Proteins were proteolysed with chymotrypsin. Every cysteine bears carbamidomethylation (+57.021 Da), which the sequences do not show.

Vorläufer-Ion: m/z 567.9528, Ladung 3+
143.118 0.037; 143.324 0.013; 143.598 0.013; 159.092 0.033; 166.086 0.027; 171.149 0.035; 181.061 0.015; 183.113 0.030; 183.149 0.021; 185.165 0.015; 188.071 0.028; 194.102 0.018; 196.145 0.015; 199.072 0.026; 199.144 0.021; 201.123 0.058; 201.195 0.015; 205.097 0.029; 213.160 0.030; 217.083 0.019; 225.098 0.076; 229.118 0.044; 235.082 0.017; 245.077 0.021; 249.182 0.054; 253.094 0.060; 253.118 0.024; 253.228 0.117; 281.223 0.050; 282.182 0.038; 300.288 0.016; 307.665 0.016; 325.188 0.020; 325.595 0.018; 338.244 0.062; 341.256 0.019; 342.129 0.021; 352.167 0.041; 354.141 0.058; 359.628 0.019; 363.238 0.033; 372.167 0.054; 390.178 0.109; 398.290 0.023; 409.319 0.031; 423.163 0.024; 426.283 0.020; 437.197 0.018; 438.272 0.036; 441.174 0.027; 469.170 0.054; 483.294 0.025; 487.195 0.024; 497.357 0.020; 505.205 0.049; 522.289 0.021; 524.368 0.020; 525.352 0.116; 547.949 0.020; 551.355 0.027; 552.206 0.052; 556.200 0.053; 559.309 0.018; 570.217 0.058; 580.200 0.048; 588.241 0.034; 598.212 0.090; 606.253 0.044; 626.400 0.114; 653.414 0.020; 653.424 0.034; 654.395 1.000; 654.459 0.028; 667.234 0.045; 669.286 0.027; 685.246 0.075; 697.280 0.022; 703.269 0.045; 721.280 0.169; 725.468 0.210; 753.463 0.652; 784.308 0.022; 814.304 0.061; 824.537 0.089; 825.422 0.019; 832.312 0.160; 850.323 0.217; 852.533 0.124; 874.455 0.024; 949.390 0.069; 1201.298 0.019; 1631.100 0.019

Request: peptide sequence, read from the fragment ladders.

Converting the precursor at m/z 567.9528 (3+) to neutral mass gives 1700.837 Da.

y series read C-terminus first; origin at water plus a proton (19.018):
y1 166.086: +147.068 = F
y2 253.118: +87.032 = S
y3 390.178: +137.060 = H
y4 505.205: +115.027 = D
y5 606.253: +101.048 = T
y6 721.280: +115.027 = D
y7 850.323: +129.043 = E
y8 949.390: +99.067 = V
From the last y ion to the intact peptide (MH+): 752.45 = an open gap

With a proton (1.007) as the starting point, the b ladder from the N-terminus reads:
b? 426.283: +425.276 = an open gap
b? 525.352: +99.069 = V
b? 654.395: +129.043 = E
b? 753.463: +99.068 = V
b? 852.533: +99.070 = V

Partial sequence: <gap 425.276>VEVVEDTDHSF.

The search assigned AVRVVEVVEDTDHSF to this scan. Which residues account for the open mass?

- AVRV: calculated 425.275, observed 425.276
Total: 1700.837 Da calculated, 1700.837 Da from the precursor.

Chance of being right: 99%
Annotated peaks: 654.395 [b6], 753.463 [b7], 850.323 [y7], 725.468 [a7], 721.280 [y6], 832.312 [y7-H2O], 852.533 [b8], 525.352 [b5], 626.400 [a6], 390.178 [y3], 824.537 [a8], 225.098 [internal HS], 949.390 [y8], 253.094 [internal DH], 201.123 [internal VE-CO], 354.141 [internal TDH], 469.170 [internal DTDH], 372.167 [y3-H2O], 505.205 [y4], 703.269 [y6-H2O], 606.253 [y5], 229.118 [internal VE], 143.118 [a2], 171.149 [internal VV-CO], 588.241 [y5-H2O], 441.174 [internal TDHS], 166.086 [y1], 199.072 [internal DT-H2O], 487.195 [y4-H2O], 253.118 [y2], 398.290 [a4], 199.144 [internal VV], 245.077 [internal ED], 426.283 [b4], 497.357 [a5], 217.083 [internal DT]